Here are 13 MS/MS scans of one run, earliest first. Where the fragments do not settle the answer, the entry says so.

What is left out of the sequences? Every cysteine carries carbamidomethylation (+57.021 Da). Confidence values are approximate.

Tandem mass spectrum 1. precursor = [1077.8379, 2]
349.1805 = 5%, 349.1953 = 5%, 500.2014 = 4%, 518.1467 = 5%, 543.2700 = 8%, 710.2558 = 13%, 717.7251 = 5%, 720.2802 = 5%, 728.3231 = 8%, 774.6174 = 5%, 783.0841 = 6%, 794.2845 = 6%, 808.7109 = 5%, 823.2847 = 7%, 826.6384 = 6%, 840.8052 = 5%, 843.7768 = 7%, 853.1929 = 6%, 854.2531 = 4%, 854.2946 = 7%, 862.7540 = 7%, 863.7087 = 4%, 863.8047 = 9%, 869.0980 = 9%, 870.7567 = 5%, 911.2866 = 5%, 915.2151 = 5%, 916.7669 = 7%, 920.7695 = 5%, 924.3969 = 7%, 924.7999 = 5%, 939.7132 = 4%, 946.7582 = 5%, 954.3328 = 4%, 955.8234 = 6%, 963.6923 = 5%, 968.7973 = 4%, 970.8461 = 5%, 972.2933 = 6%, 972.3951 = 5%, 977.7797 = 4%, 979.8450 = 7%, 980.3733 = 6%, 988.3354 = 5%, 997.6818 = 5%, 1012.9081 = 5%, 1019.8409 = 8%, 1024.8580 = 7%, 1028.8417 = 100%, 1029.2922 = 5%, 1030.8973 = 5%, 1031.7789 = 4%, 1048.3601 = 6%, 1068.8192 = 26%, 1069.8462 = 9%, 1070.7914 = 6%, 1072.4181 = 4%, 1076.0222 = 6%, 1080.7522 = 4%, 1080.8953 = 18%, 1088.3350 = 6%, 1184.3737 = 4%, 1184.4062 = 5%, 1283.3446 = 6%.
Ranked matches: {"SLDDS[Phospho]EEDDDEDS[Phospho]GHSSR": 0.80, "SLDDS[Phospho]EEDDDEDSGHS[Phospho]SR": 0.05, "SLDDS[Phospho]EEDDDEDSGHSS[Phospho]R": 0.05}
Same sequence; the site is what is uncertain.
Protein match: Polycystin-2 (PKD2, Q13563)
Peak assignments, assuming the first: {"y3": 349.18, "b5-H3PO4": 500.20, "y5": 543.27, "y6": 710.26, "y14-NH3 2+": 854.25, "y14 2+": 862.75, "y8": 954.33, "y16 2+": 977.78, "b9-H3PO4": 988.34, "parent-H3PO4 2+": 1028.84, "parent-H2O 2+": 1068.82, "y10": 1184.37}

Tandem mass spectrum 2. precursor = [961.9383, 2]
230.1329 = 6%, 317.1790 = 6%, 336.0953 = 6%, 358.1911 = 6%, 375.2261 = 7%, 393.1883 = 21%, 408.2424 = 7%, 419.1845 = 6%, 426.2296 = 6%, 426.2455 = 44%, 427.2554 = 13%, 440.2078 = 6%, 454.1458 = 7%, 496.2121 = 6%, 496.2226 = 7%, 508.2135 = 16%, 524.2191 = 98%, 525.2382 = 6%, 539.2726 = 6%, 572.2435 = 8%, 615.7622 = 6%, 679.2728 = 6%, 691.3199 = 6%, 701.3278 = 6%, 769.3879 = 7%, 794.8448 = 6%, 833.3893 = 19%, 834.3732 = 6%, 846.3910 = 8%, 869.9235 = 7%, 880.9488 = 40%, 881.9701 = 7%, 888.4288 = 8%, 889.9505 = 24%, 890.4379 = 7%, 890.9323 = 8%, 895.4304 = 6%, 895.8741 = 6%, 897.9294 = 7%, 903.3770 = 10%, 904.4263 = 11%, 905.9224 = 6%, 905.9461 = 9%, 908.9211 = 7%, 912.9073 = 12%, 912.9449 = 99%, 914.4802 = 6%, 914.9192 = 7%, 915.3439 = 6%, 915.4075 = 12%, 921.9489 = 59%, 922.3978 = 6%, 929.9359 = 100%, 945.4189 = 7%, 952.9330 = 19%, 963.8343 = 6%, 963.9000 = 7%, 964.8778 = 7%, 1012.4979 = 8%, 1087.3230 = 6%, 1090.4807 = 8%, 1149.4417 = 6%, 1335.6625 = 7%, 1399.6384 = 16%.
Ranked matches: {"VTRS[Phospho]PPETAAPVEDM[Oxidation]AR": 0.90}
Precursor mass error: +0.8 ppm; Explained intensity: 48%; Cleavages seen: 4 of 16; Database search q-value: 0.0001; Order taken from the database: V1-S4, P5-A10, P11-E13, M15-R17
Peak assignments: {"y3": 393.19, "b4-H3PO4": 426.25, "a4": 496.22, "y4": 508.21, "b4": 524.22, "y13-H2O 2+": 691.32, "parent-H3PO4 2+": 912.94, "parent-CH4SO 2+": 929.94, "parent-H2O 2+": 952.93, "y10-CH4SO": 1012.50, "b10": 1090.48, "y13": 1399.64}

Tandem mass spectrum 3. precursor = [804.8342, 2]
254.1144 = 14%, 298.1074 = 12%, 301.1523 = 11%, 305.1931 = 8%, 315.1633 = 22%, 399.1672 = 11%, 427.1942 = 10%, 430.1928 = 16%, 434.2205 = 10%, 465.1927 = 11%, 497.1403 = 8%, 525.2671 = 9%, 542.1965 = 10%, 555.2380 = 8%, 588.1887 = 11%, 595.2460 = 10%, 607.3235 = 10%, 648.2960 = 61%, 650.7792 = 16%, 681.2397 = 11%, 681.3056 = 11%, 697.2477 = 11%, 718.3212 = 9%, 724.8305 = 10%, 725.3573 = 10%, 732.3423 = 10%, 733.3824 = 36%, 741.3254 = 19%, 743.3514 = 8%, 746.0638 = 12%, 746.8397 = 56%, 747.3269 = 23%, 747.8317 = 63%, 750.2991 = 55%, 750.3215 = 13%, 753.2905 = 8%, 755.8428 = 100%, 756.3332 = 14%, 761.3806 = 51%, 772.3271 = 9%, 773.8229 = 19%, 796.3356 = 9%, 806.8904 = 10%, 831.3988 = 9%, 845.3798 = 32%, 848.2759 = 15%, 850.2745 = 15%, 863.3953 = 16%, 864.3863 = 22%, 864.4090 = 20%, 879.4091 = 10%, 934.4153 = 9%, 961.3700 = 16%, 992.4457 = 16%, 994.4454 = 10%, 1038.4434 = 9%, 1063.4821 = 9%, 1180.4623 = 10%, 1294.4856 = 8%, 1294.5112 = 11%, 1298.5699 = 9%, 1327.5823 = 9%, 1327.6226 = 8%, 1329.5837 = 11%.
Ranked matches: {"GKEDAFISS[Phospho]CESAK": 0.70, "GKEDAFIS[Phospho]SCESAK": 0.10, "GKEDAFISSCES[Phospho]AK": 0.10}
Same sequence; the site is what is uncertain.
Protein match: Lysosomal-trafficking regulator (LYST, Q99698)
Peak assignments, assuming the first: {"b3": 315.16, "b4": 430.19, "y4": 434.22, "b6": 648.30, "a7": 733.38, "y7-H3PO4": 750.30, "parent-H3PO4 2+": 755.84, "b7": 761.38, "parent-NH3 2+": 796.34, "b8-NH3": 831.40, "y7": 848.28, "y8-H3PO4": 863.40, "y8": 961.37, "y11": 1294.51}

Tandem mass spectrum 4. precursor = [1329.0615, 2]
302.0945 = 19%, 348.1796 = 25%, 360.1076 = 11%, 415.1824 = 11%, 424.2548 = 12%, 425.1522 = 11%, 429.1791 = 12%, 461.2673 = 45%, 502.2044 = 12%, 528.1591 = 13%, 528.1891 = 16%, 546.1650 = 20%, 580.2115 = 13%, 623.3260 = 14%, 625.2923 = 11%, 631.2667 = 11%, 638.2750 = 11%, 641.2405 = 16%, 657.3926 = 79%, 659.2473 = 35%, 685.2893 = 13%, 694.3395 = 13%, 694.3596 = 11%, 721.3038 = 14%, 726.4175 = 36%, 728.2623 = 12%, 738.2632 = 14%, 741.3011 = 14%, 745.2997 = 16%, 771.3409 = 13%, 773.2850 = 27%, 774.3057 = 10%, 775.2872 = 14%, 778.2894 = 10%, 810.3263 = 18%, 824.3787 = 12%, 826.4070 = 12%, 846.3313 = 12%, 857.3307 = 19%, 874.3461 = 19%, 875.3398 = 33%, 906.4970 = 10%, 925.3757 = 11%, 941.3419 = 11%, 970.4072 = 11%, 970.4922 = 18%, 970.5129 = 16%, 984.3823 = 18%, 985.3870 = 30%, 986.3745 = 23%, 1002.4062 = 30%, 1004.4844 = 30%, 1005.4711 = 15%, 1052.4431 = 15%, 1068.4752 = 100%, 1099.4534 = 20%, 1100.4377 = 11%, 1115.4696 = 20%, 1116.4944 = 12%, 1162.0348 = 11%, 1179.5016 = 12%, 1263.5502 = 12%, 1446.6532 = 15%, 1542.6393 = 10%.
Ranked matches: {"IDEDGENTQIEDTEPM[Oxidation]S[Phospho]PVLNSK": 0.90}
Precursor mass error: -0.5 ppm; Explained intensity: 50%; Cleavages seen: 10 of 22; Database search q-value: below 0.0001; Protein match: TP53-binding protein 1 (TP53BP1, Q12888); Order taken from the database: I1-E6, E11-E14, P15-M16, P18-V19, N21-K23
Peak assignments: {"internal EDG": 302.09, "y3": 348.18, "internal PVLN": 424.25, "y4": 461.27, "b6-H2O": 641.24, "y6": 657.39, "b6": 659.25, "y7-H3PO4": 726.42, "a7": 745.30, "b7": 773.29, "y7": 824.38, "b8-NH3": 857.33, "b8": 874.35, "y9-H3PO4": 970.51, "b9-H2O": 984.38, "b9-NH3": 985.39, "b9": 1002.41, "y9": 1068.48, "b10": 1115.47, "y10-H2O": 1179.50, "y13": 1542.64}

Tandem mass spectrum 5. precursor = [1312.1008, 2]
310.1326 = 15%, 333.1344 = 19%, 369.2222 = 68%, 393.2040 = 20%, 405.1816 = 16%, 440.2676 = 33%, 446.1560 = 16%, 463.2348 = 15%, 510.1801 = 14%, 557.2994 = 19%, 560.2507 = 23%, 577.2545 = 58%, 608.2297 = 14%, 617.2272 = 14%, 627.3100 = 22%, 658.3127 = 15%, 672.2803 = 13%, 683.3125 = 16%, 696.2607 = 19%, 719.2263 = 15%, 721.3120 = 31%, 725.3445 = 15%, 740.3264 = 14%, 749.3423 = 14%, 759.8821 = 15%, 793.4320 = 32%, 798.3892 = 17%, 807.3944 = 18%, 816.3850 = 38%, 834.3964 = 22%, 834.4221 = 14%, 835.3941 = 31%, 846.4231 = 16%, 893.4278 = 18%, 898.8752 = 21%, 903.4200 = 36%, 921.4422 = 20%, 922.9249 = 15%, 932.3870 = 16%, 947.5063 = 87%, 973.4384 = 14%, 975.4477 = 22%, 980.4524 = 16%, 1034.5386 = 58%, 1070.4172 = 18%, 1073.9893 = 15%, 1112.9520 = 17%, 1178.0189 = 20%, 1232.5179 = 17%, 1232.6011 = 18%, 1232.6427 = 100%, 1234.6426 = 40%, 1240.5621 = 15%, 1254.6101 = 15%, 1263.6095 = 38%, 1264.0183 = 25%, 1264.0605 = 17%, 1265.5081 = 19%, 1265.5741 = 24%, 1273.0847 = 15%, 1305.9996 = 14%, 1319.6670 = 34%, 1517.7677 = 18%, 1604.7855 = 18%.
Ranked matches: {"LSGSSYGS[Phospho]ISSPTSPTSPGPQQAPPR": 0.30, "LSGSS[Phospho]YGSISSPTSPTSPGPQQAPPR": 0.25, "LSGS[Phospho]SYGSISSPTSPTSPGPQQAPPR": 0.10, "LSGSSYGSIS[Phospho]SPTSPTSPGPQQAPPR": 0.10}
Same sequence; the site is what is uncertain.
Peak assignments, assuming the first: {"y3": 369.22, "y4": 440.27, "b6-H2O": 577.25, "b8-H3PO4": 721.31, "y7": 793.43, "b9-H3PO4": 834.40, "y17 2+": 846.42, "b10-H3PO4": 921.44, "b9": 932.39, "y9": 947.51, "y10": 1034.54, "y12": 1232.64, "y13": 1319.67, "y15": 1517.77, "y16": 1604.79}

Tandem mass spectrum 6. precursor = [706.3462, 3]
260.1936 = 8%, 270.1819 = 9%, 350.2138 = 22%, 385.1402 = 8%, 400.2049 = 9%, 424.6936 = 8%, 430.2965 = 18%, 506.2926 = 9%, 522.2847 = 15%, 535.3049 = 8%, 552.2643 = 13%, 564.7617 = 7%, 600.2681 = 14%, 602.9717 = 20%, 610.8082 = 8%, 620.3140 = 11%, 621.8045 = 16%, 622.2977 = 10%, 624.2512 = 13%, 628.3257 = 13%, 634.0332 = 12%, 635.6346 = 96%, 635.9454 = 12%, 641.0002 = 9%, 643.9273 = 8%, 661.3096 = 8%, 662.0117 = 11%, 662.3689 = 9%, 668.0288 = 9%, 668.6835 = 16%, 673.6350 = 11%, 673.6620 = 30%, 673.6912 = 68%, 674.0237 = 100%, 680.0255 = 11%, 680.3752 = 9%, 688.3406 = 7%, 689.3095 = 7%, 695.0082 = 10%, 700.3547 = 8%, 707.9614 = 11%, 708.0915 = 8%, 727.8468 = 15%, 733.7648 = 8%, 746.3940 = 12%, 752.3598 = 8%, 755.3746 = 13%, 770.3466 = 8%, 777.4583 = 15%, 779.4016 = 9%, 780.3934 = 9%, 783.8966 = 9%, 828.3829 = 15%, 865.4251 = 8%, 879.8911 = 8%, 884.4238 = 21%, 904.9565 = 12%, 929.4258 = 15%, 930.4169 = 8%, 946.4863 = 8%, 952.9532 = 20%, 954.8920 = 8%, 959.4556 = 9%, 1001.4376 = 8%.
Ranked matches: {"VIHLSNLPHSGYS[Phospho]DSAVLK": 0.35, "VIHLSNLPHS[Phospho]GYSDSAVLK": 0.25, "VIHLSNLPHSGYSDS[Phospho]AVLK": 0.15, "VIHLSNLPHSGY[Phospho]SDSAVLK": 0.10}
Same sequence; the site is what is uncertain.
Protein match: Matrin-3 (MATR3, P43243)
Peak assignments, assuming the first: {"y2": 260.19, "b3": 350.21, "y4": 430.30, "b9 2+": 506.29, "y12-H3PO4 2+": 621.80, "y17 3+": 635.63, "parent-H3PO4 3+": 673.69, "parent-H3PO4 3+ 13C": 674.02, "parent-H2O 3+": 700.35, "b7": 777.46, "b16 2+": 879.89, "y16 2+": 884.42, "b17 2+": 929.43, "y17 2+": 952.95, "y9-H2O": 1001.44}

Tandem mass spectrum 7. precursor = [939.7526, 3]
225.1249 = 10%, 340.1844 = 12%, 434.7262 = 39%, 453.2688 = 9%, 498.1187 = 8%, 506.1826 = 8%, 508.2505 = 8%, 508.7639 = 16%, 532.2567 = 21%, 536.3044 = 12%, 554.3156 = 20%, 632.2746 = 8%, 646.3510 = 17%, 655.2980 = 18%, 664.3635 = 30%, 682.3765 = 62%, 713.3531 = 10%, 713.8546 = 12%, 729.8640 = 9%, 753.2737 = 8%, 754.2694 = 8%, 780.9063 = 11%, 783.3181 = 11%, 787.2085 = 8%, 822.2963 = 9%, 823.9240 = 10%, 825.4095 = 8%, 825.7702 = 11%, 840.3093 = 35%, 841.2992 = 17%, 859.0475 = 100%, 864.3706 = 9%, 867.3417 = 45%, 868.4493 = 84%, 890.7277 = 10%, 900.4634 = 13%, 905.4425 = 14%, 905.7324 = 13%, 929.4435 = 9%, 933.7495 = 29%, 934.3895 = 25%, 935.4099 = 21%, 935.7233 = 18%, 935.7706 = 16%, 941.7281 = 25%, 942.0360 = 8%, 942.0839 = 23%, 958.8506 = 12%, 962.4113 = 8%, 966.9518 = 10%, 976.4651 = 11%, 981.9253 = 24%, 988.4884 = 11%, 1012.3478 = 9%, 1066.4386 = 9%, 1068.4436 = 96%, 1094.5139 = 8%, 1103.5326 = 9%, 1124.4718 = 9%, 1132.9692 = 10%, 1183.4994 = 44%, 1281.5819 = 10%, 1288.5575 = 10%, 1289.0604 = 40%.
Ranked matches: {"ELPLTQPPSAHSSITSGSCPGT[Phospho]PEMR": 0.85}
Precursor mass error: -5.3 ppm; Explained intensity: 38%; Cleavages seen: 8 of 25; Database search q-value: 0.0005; Protein match: Protein TANC2 (TANC2, Q9HCD6); Order taken from the database: E1-L2, P7-S16, G17-C19, P20-T22, P23-R26
Peak assignments: {"b2-H2O": 225.12, "b3": 340.18, "b4": 453.27, "y4": 532.26, "b5-H2O": 536.30, "b5": 554.32, "b6-H2O": 664.36, "b6": 682.38, "b16 2+": 823.92, "y24 3+": 859.05, "y7": 867.34, "parent-H2O 3+": 933.75, "b19-H2O 2+": 966.95, "y20 2+": 1068.44, "b22-H3PO4 2+": 1094.51}

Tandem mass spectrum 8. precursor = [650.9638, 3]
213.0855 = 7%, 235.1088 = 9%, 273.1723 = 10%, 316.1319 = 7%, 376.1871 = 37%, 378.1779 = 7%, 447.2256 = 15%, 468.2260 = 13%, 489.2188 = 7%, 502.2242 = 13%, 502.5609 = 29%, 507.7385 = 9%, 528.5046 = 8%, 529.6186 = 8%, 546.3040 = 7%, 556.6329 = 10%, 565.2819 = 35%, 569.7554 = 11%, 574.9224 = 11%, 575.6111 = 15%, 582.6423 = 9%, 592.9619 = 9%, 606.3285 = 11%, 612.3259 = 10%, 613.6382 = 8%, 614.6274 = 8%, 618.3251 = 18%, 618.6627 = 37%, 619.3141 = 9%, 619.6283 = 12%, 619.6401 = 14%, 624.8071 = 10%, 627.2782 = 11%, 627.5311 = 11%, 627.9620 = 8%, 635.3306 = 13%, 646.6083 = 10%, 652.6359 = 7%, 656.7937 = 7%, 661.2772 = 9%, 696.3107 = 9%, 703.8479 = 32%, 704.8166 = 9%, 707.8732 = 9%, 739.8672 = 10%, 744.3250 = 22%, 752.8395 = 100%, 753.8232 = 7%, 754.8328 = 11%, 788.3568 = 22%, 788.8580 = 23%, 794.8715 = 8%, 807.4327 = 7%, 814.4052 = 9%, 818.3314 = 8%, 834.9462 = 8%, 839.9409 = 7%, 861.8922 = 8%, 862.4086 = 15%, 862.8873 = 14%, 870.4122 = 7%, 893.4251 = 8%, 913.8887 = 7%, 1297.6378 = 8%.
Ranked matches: {"LDFAPPT[Phospho]PPHYPPHER": 0.90}
Precursor mass error: -6.6 ppm; Explained intensity: 38%; Cleavages seen: 6 of 15; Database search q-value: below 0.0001; Protein match: Dynein axonemal assembly factor 5 (DNAAF5, Q86Y56); Order taken from the database: L1-D2, P5-T7, H10-Y11, P12-R16
Peak assignments: {"b3": 376.19, "b4": 447.23, "y7 2+": 468.23, "y9 2+": 565.28, "y5": 635.33, "y12-H3PO4 2+": 703.85, "y12-NH3 2+": 744.33, "y12 2+": 752.84, "y13 2+": 788.36, "y13 2+ 13C": 788.86, "y14 2+": 861.89, "y15-H3PO4 2+": 870.41}

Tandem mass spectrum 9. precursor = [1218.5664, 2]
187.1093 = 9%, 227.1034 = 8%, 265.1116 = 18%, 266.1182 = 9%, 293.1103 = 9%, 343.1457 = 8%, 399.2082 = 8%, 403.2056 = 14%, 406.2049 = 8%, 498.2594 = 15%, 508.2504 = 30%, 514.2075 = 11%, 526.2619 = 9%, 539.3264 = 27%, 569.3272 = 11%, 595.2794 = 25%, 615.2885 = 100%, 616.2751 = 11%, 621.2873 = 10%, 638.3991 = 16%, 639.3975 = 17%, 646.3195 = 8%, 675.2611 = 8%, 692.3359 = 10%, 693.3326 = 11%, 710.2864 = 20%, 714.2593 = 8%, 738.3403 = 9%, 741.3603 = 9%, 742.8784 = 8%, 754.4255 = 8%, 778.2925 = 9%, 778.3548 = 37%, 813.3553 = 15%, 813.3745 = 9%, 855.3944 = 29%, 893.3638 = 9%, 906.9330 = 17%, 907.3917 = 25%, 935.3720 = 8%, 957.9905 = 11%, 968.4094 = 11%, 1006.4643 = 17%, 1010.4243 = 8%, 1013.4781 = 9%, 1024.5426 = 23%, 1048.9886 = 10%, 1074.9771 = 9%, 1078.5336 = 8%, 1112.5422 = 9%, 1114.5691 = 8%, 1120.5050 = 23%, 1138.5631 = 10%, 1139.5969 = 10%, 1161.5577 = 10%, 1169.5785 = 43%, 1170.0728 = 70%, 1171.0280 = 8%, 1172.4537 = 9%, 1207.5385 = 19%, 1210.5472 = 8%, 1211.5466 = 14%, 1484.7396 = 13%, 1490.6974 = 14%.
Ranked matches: {"GGPGSAVS[Phospho]PYPTFNPSSDVAALHK": 0.80}
Peak assignments: {"b7-H2O": 508.25, "b7": 526.26, "y5": 539.33, "b8-H3PO4": 595.28, "y6": 638.40, "b8-H2O": 675.26, "b9-H3PO4": 692.34, "b10-H3PO4": 855.39, "y17-H3PO4 2+": 906.93, "b10-H2O": 935.37, "y10": 1024.54, "y22-H3PO4 2+": 1112.54, "y11": 1138.56, "y22 2+": 1161.56, "parent-H3PO4 2+": 1169.58, "parent-H3PO4 2+ 13C": 1170.07}

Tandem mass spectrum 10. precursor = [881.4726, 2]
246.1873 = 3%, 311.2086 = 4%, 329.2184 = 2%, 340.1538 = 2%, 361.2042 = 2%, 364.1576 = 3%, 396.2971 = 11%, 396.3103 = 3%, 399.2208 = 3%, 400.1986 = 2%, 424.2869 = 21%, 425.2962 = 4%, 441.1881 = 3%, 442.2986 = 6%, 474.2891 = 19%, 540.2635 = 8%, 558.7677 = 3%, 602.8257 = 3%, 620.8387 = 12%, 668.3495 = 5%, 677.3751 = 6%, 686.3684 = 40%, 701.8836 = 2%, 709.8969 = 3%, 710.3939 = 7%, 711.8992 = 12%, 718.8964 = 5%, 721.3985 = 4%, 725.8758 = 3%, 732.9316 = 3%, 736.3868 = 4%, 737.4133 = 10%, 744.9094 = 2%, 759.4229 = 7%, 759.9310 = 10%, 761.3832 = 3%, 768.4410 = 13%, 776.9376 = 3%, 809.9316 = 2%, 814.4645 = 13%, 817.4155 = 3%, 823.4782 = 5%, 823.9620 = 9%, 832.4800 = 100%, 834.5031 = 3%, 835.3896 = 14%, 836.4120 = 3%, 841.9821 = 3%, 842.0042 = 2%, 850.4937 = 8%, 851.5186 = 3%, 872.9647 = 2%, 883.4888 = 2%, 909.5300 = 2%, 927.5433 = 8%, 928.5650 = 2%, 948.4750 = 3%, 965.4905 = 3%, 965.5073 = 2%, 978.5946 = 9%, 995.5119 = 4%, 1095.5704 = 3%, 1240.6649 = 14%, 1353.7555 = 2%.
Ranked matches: {"KLS[Phospho]LPTDLKPDLDVK": 0.99}
Precursor mass error: -1.1 ppm; Explained intensity: 74%; Cleavages seen: 8 of 14; Protein match: Syntaxin-binding protein 5 (STXBP5, Q5T5C0); Order taken from the database: L2-S3, P5-D7, P10-D11, D13-K15
Peak assignments: {"b3-H3PO4": 311.21, "y3": 361.20, "y7-NH3 2+": 399.22, "b4-H3PO4": 424.29, "y4": 474.29, "internal PDLDV": 540.26, "y11 2+": 620.84, "y6-H2O": 668.35, "y12 2+": 677.38, "y6": 686.37, "b13-H3PO4 2+": 709.90, "y13-H3PO4 2+": 711.90, "b7-H3PO4": 737.41, "b14-H3PO4 2+": 759.42, "b14-H3PO4 2+ 13C": 759.93, "y14-H3PO4 2+": 768.44, "y7": 814.46, "y14 2+": 817.42, "parent-H3PO4 2+": 832.48, "b7": 835.39, "b8-H3PO4": 850.49, "parent-NH3 2+": 872.96, "y8-H2O": 909.53, "y8": 927.54, "b8": 948.48, "b9-H3PO4": 978.59, "y11": 1240.66, "y12": 1353.76}

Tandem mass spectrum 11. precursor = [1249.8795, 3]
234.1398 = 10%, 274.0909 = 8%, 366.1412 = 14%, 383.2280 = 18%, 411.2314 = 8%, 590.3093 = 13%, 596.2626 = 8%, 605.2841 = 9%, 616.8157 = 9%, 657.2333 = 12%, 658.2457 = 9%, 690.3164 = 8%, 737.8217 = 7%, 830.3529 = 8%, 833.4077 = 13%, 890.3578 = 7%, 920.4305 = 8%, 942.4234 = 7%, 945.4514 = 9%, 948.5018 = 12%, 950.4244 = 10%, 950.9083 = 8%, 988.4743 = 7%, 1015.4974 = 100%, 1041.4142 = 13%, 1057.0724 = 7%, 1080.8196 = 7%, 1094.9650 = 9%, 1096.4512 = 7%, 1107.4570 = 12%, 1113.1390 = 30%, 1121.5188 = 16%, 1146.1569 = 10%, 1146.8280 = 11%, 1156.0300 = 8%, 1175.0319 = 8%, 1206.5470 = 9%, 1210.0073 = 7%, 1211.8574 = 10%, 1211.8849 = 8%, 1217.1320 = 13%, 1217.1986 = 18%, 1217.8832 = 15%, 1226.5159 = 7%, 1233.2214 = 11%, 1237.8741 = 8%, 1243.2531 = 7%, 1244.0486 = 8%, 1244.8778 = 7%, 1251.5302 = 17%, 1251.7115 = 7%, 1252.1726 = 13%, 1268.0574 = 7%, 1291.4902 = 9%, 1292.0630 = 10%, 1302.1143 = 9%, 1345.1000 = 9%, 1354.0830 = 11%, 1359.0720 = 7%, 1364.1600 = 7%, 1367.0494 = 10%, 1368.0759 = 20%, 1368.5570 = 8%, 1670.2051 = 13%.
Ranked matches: {"[Gln->pyro-Glu]-QSLVPAHPMAPPS[Phospho]PSTTSSNNNSSSSSNSGWDQLSK": 0.20, "[Gln->pyro-Glu]-QSLVPAHPMAPPSPSTTSSNNNSS[Phospho]SSSNSGWDQLSK": 0.05, "[Gln->pyro-Glu]-QSLVPAHPMAPPSPSTTSSNNNS[Phospho]SSSSNSGWDQLSK": 0.05, "[Gln->pyro-Glu]-QSLVPAHPMAPPSPSTTSSNNNSSS[Phospho]SSNSGWDQLSK": 0.05}
Same sequence; the site is what is uncertain.
Peak assignments, assuming the first: {"y2": 234.14, "a4": 383.23, "b4": 411.23, "y5": 590.31, "y11-NH3 2+": 596.26, "internal PAHPMA": 605.28, "y7": 833.41, "y8": 920.43, "b10": 1015.50, "y10": 1121.52, "y33 3+": 1146.16, "parent-H3PO4 3+": 1217.20, "y26 2+": 1367.05}

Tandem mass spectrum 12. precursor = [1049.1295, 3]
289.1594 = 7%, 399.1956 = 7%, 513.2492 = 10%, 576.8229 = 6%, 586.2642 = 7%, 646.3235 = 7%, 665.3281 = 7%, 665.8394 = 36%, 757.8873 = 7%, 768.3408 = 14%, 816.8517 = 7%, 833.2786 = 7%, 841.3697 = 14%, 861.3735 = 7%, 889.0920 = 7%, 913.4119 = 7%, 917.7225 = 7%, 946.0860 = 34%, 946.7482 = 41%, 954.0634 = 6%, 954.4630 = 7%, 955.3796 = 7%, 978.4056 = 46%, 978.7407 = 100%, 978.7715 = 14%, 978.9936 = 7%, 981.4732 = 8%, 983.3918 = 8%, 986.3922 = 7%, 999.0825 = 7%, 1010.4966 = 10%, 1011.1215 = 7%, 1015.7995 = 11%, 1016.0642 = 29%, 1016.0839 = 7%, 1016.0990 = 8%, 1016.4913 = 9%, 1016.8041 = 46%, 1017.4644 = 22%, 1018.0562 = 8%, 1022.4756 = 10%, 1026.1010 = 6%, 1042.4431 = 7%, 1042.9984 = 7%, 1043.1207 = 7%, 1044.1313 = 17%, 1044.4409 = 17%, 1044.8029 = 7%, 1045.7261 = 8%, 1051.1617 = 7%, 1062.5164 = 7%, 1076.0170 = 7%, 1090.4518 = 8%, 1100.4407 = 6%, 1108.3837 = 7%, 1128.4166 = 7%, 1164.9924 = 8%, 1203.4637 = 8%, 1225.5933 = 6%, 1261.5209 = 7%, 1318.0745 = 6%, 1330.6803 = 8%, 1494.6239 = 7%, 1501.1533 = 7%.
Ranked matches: {"AAQQGEPHPEFSADSPS[Phospho]PGLNMELEDIAK": 0.30, "AAQQGEPHPEFSADS[Phospho]PSPGLNMELEDIAK": 0.25, "AAQQGEPHPEFS[Phospho]ADSPSPGLNMELEDIAK": 0.05}
Same sequence; the site is what is uncertain.
Peak assignments, assuming the first: {"b4": 399.20, "y12 2+": 665.33, "b16-NH3 2+": 816.85, "parent-H3PO4 3+": 1016.49, "b20 2+": 1042.44, "parent-H2O 3+": 1043.12, "y9": 1062.52, "b21-H2O 2+": 1090.45, "b22 2+": 1164.99}

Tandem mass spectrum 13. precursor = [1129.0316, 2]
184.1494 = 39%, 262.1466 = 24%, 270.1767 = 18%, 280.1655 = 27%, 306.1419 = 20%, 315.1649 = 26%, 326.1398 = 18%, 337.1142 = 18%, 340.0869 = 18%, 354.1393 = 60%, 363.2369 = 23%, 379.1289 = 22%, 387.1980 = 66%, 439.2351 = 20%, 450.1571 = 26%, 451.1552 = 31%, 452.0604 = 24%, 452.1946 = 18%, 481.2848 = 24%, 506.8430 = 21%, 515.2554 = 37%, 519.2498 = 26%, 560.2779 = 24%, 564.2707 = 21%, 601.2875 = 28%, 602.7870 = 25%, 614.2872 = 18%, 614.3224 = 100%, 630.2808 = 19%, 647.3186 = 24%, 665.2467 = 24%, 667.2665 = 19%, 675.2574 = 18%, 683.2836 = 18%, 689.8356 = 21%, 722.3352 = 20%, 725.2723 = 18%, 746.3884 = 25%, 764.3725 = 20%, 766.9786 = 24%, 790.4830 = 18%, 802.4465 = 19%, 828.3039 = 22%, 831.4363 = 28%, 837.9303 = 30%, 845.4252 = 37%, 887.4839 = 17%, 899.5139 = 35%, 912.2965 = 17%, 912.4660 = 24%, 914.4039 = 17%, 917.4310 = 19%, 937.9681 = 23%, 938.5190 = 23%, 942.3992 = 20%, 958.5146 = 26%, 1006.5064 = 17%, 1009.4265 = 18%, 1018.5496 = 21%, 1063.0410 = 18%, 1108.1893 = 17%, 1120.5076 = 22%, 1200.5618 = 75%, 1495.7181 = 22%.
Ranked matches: {"[Gln->pyro-Glu]-QQNLPTVTS[Phospho]PGNLMVVQPDR": 0.65, "[Gln->pyro-Glu]-QQNLPT[Phospho]VTSPGNLMVVQPDR": 0.15, "[Gln->pyro-Glu]-QQNLPTVT[Phospho]SPGNLMVVQPDR": 0.10}
Same sequence; the site is what is uncertain.
Protein match: Phosphoinositide 3-kinase adapter protein 1 (PIK3AP1, Q6ZUJ8)
Peak assignments, assuming the first: {"b3-NH3": 337.11, "b3": 354.14, "y3": 387.20, "y4": 515.26, "b5": 564.27, "y5": 614.32, "b6-H2O": 647.32}

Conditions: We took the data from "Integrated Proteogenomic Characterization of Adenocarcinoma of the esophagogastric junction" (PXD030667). The sample material stems from Homo sapiens. Protease: trypsin. Mass spectrometer: autoflex.